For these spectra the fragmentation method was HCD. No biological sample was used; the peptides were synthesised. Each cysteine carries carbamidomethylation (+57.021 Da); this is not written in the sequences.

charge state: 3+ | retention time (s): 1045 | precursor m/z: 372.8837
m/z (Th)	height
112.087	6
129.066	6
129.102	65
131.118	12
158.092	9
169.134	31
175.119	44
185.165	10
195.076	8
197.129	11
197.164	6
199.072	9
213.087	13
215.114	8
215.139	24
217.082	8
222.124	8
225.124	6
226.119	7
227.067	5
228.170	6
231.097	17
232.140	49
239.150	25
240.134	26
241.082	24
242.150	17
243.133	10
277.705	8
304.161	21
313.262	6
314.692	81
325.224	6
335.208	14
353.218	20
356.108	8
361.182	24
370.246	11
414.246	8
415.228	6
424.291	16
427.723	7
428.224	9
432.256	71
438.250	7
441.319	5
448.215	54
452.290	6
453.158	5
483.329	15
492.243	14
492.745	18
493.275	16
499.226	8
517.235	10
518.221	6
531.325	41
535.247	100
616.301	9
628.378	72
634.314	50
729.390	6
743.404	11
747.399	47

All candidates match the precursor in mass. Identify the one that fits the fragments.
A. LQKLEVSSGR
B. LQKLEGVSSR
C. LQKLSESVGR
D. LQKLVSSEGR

D

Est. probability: 0.99
Peak identities: {"175.12": "y1", "232.14": "y2", "361.18": "y3", "448.22": "y4", "535.25": "y5", "634.31": "y6", "747.40": "y7", "438.25": "y8++", "242.15": "b2", "370.25": "b3", "483.33": "b4", "158.09": "y1-NH3", "215.11": "y2-NH3", "517.24": "y5-H2O", "518.22": "y5-NH3", "616.30": "y6-H2O", "729.39": "y7-H2O", "493.28": "y9-H2O++", "225.12": "b2-NH3", "353.22": "b3-NH3", "112.09": "imm R-NH3"}